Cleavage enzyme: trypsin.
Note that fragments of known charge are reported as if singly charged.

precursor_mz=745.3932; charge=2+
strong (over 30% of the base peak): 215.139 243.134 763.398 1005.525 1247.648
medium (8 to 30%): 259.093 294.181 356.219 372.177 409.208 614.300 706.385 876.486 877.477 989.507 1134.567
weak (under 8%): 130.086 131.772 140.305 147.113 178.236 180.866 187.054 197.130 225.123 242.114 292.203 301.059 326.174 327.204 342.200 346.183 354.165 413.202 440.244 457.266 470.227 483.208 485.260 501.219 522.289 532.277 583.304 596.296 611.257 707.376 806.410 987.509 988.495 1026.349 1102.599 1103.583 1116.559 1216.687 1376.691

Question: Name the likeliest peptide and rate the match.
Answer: IELEEIGPSIDFK [confident]

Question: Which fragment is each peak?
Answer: 147.113 y1, 294.181 y2, 409.208 y3, 522.289 y4, 763.398 y7, 876.486 y8, 1005.525 y9, 1134.567 y10, 1247.648 y11, 1376.691 y12, 243.134 b2, 356.219 b3, 485.260 b4, 614.300 b5, 130.086 y1-NH3, 987.509 y9-H2O, 988.495 y9-NH3, 1116.559 y10-H2O, 225.123 b2-H2O, 596.296 b5-H2O, 215.139 a2, 457.266 a4, 242.114 internal-GPS, 259.093 internal-EE, 354.165 internal-ELE-H2O, 372.177 internal-ELE, 413.202 internal-PSID, 501.219 internal-ELEE

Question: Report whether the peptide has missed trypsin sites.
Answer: Count: 0.